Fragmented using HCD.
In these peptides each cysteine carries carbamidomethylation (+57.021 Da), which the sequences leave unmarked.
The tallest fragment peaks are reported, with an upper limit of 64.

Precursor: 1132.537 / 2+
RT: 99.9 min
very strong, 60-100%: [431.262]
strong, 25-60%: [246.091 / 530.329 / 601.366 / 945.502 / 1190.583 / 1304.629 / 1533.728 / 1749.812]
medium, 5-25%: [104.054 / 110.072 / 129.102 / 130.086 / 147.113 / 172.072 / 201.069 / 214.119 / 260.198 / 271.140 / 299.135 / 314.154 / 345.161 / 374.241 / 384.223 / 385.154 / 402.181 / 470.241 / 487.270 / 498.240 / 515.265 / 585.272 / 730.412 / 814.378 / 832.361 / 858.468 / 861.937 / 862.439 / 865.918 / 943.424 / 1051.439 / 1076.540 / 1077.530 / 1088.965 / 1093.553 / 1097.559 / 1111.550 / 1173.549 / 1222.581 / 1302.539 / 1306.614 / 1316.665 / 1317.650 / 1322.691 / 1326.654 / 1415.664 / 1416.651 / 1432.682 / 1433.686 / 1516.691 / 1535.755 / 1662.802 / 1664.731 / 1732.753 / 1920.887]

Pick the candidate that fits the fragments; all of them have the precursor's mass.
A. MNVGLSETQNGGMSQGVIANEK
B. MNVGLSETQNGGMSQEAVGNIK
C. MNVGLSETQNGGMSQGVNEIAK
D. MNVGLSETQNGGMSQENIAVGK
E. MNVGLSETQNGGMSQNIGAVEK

Final answer: B, MNVGLSETQNGGMSQEAVGNIK. For the b and y ions, the match counts are 15 for A, 19 for B, 15 for C, 17 for D and 15 for E.

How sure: near certain, 98%
Peak labels:
  104.05 M immonium
  129.10 y1-H2O
  130.09 y1-NH3
  147.11 y1
  172.07 internal NG
  214.12 internal NV
  246.09 b2
  260.20 y2
  271.14 internal NVG
  345.16 b3
  374.24 y3
  384.22 internal NVGL
  385.15 b4-NH3
  402.18 b4
  431.26 y4
  487.27 a5
  498.24 b5-NH3
  515.27 b5
  530.33 y5
  585.27 b6-NH3
  601.37 y6
  730.41 y7
  814.38 b8-H2O
  858.47 y8
  943.42 b9-NH3
  945.50 y9
  1076.54 y10
  1173.55 y12-NH3
  1190.58 y12
  1302.54 b13-NH3
  1304.63 y13
  1415.66 y14-NH3
  1432.68 y14
  1433.69 y14 M+1
  1533.73 y15
  1749.81 y17